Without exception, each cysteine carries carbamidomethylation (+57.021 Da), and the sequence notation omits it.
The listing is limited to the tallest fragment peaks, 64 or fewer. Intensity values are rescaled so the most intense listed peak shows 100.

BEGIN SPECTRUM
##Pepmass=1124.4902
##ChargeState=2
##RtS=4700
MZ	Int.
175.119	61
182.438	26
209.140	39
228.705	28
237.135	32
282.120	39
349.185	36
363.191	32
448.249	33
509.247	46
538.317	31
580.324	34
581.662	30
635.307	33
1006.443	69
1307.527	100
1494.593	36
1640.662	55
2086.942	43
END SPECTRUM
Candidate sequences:
1. GAVGSHVFADGEDGEEQDVSSR, highly likely
Calculated monoisotopic mass: 2246.9676 Da
Mass error: -0.8 ppm
Share of listed intensity explained: 64%
Taxon: Chlamydomonas reinhardtii
Observed mass: 2246.966 Da
Peptide ends: one end was not made by the enzyme
Residues whose order the peaks leave open: G1-H6, F8-D10, G11-D13, G14-D18
Matched peaks: {"175.119": "y1", "209.140": "int HV-CO", "237.135": "int HV", "282.120": "int GSH", "349.185": "y3", "448.249": "y4", "509.247": "b6", "1006.443": "y9", "1307.527": "y12", "1640.662": "y15"}

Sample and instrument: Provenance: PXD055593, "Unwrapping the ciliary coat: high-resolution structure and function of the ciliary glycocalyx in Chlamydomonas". Taxonomy: Chlamydomonas reinhardtii. Isolated cilia lysed in Tris/SDS buffer with sonication, 60 µg protein digested with trypsin and desalted; nano-LC on a 50 cm C18 column, Q Exactive HF, in-source collision-induced dissociation MS/MS for N-glycopeptide identification. Experimental condition: strain: M32; genotype: wild type; material: isolated cilia. The proteins were cleaved with trypsin. Mass spectrometer: Q Exactive HF. Fragmentation method: HCD.